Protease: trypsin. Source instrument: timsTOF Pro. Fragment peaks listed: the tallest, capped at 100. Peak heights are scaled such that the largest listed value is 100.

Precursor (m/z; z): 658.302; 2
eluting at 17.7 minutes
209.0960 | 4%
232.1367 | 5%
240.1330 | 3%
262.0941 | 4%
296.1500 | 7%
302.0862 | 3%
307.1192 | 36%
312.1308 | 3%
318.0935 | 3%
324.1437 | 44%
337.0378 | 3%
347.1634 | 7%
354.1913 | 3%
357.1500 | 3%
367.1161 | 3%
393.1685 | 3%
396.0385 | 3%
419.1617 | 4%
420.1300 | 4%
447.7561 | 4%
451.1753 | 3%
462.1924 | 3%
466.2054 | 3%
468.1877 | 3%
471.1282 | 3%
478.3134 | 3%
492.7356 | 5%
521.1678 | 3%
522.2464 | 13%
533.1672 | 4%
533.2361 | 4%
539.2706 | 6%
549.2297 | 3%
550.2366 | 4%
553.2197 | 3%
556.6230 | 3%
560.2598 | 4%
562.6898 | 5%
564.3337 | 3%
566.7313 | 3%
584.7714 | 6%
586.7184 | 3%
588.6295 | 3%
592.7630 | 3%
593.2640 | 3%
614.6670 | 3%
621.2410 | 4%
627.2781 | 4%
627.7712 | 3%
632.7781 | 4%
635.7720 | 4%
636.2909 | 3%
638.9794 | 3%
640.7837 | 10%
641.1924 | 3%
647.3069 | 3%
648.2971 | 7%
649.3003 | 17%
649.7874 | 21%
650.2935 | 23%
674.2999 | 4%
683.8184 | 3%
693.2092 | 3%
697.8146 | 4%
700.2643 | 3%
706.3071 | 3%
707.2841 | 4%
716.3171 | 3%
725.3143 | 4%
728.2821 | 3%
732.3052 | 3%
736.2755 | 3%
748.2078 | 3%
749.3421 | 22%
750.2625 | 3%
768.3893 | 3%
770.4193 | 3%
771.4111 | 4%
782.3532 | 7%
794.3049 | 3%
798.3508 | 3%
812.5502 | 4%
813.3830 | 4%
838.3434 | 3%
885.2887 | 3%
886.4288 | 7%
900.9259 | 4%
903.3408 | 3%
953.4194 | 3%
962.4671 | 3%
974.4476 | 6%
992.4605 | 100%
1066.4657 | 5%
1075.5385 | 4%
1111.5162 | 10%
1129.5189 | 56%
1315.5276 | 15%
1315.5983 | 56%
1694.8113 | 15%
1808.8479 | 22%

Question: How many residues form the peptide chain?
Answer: The peptide has 12 residues.

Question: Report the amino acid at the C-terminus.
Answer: That is arginine (R).

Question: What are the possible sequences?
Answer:
  WHSGVTVSDDGR	99%

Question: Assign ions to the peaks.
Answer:
y10: 992.4605
y11: 1129.5189
precursor: 1315.5983
b2: 324.1437
b6-H2O: 650.2935
y7: 749.3421
precursor-NH3++: 649.7874
precursor-H2O++: 649.3003
y11-H2O: 1111.5162
y3: 347.1634
y6: 648.2971
a2: 296.1500
y10-H2O: 974.4476
y2: 232.1367
b10-H2O: 1066.4657
y4: 462.1924
y5: 549.2297
y7-NH3: 732.3052
b3-H2O: 393.1685
internal SDD: 318.0935

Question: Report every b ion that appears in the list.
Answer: b2.